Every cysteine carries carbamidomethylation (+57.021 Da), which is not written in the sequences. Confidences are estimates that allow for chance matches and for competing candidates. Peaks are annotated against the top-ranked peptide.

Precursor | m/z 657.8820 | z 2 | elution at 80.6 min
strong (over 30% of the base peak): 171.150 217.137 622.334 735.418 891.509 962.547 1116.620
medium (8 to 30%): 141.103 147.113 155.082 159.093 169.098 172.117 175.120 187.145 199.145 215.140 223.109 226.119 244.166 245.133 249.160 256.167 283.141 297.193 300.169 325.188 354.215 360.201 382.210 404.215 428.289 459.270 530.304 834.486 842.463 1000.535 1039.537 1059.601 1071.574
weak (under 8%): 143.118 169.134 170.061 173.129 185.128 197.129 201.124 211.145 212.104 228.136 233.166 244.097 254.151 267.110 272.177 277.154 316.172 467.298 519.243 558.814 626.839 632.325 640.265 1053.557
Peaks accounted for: int(PA-CO) 141.10, int(GP) 155.08, int(PA) 169.10, a2 171.15, y1 175.12, b2 199.15, int(GPA) 226.12, int(AGV) 228.14, int(LY-CO) 249.16, int(VGP) 254.15, b3 256.17, int(LY) 277.15, int(GPAG) 283.14, int(VGPA) 325.19, y3 360.20, y4 459.27, y10^2 530.30, y11^2 558.81, y5 622.33, y6 735.42, y7 834.49, y8 891.51, y9 962.55, y10 1059.60, y11 1116.62
Ranking:
* VVGPAGVLYVGQR, probability 99%
Mods: none | Elemental formula: C60H99N17O16 | Theoretical neutral mass: 1313.7456 Da | Precursor mass error: +2.9 ppm | Explained intensity: 64% | Backbone bonds with an ion: 10 of 12 | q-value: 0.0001 | From protein: Protein N-terminal asparagine amidohydrolase (A0A8R2GD00) | Order taken from the database: G11-Q12

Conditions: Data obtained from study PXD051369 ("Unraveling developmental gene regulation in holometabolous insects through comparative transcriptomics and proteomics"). Organism of origin: Bombyx mori. Recorded for this sample: material: whole animal; time: pupa, day 3 post-pupation; stage: pupa. The protease used was trypsin. The spectra come from Orbitrap Exploris 480, and fragmentation was by HCD.